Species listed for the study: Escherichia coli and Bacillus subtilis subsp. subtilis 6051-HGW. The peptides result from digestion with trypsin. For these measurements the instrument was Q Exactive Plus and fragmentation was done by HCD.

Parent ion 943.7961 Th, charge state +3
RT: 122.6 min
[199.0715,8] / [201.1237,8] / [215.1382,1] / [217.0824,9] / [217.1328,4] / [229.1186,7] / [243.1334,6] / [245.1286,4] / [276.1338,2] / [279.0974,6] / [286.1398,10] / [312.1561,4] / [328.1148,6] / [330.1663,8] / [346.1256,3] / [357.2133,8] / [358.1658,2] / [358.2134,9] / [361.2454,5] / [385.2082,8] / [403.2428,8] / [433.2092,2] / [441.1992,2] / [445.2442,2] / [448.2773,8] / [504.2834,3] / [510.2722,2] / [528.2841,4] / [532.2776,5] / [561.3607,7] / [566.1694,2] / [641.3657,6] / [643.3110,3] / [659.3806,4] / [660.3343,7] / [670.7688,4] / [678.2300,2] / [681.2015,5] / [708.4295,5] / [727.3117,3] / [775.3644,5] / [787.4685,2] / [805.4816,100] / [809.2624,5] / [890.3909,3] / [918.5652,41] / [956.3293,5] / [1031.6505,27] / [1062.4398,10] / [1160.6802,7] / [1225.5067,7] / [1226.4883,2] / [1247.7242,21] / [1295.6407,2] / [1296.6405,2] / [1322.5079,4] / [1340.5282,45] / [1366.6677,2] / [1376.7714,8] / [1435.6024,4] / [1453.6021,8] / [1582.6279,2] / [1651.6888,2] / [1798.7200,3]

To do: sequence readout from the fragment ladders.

Since the precursor at m/z 943.7961 has charge 3+, its neutral mass is 2828.366 Da.

y ions, from the C-terminus, starting at water plus a proton (19.018):
y(n) 361.2454: +342.2276 = an unresolved gap
y(n) 448.2773: +87.0319 = S
y(n) 561.3607: +113.0834 = L/I
y(n) 708.4295: +147.0688 = F
y(n) 805.4816: +97.0521 = P
y(n) 918.5652: +113.0836 = L/I
y(n) 1031.6505: +113.0853 = L/I
y(n) 1160.6802: +129.0297 = E
y(n) 1247.7242: +87.0440 = S
y(n) 1376.7714: +129.0472 = E
Mass difference, last y ion to MH+: 1452.60 = an unresolved gap

b ladder, read from the N-terminal end, beginning with a proton (1.007):
b2 229.1186: +228.1113 = a gap that may be D + L/I, or E + V, or M + P (this step gives no order)
b3 286.1398: +57.0212 = G
b4 385.2082: +99.0684 = V
b5 532.2776: +147.0694 = F
b6 660.3343: +128.0567 = Q
b7 775.3644: +115.0301 = D
b8 890.3909: +115.0265 = D
b10 1062.4398: +172.0489 = a gap that may be D + G (this step gives no order)
b11 1225.5067: +163.0669 = Y
b12 1340.5282: +115.0215 = D
b13 1453.6021: +113.0739 = L/I
b(n) 1798.7200: +345.1179 = an unresolved gap

Result: {228.1113}GVFQDD{172.0489}YDLESELLPFLS{342.2276}, incomplete where a mass is shown. Any L could be I.

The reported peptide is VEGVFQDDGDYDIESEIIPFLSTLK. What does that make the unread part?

Gap 228.1113 -> VE (228.111)
Gap 172.0489 -> GD (172.048)
Gap 342.2276 -> TLK (342.227)
Total: 2828.364 Da calculated, 2828.366 Da from the precursor.

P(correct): 0.99
Marked peaks: {"y3+": 361.2454, "y4+": 448.2773, "y5+": 561.3607, "y6+": 708.4295, "y7+": 805.4816, "y7++": 403.2428, "y8+": 918.5652, "y9+": 1031.6505, "y10+": 1160.6802, "y11+": 1247.7242, "y12+": 1376.7714, "b2+": 229.1186, "b3+": 286.1398, "b4+": 385.2082, "b5+": 532.2776, "b6+": 660.3343, "b7+": 775.3644, "b8+": 890.3909, "b10+": 1062.4398, "b11+": 1225.5067, "b12+": 1340.5282, "b13+": 1453.6021, "b16+": 1798.7200, "y7-H2O+": 787.4685, "b6-NH3+": 643.3110, "b12-H2O+": 1322.5079, "b13-H2O+": 1435.6024, "b15-H2O+": 1651.6888, "a2+": 201.1237, "a4+": 357.2133, "a5+": 504.2834, "internal ES-H2O": 199.0715, "internal TL": 215.1382, "internal ES": 217.0824, "internal PF-CO": 217.1328, "internal IE": 243.1334, "internal PF": 245.1286, "internal FQ": 276.1338, "internal DY": 279.0974, "internal IES-H2O": 312.1561, "internal ESE-H2O": 328.1148, "internal IES": 330.1663, "internal ESE": 346.1256, "internal IPF": 358.2134, "internal EGVF": 433.2092, "internal PFLS": 445.2442, "internal PFLSTL": 659.3806}